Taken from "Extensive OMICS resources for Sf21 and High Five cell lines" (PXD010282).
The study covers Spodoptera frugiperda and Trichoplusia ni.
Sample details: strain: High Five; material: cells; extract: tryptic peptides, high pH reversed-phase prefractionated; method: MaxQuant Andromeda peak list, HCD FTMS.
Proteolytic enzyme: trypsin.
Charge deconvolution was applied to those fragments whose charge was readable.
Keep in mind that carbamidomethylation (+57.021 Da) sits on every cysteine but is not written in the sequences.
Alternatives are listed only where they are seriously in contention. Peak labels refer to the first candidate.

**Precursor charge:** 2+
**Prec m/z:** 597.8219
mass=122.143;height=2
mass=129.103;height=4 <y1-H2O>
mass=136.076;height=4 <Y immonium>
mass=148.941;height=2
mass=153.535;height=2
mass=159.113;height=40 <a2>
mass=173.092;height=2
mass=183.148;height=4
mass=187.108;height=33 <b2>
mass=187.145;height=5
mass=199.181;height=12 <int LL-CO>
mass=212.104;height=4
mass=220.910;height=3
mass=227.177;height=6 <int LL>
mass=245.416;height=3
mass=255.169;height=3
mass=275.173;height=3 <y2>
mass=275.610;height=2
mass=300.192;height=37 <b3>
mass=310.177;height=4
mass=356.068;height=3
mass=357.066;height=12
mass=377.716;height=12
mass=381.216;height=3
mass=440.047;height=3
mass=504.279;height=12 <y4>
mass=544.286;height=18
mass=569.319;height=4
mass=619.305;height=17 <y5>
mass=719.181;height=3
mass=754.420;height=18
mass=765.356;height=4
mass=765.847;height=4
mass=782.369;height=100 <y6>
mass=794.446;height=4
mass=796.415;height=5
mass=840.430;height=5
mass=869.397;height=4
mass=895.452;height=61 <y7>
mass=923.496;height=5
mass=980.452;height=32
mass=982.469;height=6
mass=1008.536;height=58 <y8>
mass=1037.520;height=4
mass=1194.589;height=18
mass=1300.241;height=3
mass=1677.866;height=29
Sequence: SVLLYDTQQK
ID confidence: almost certain, 99%
Modifications: none | Molecular formula: C53H87N13O18 | Share of listed intensity explained: 62% | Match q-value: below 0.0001 | Observed mass: 1193.629 Da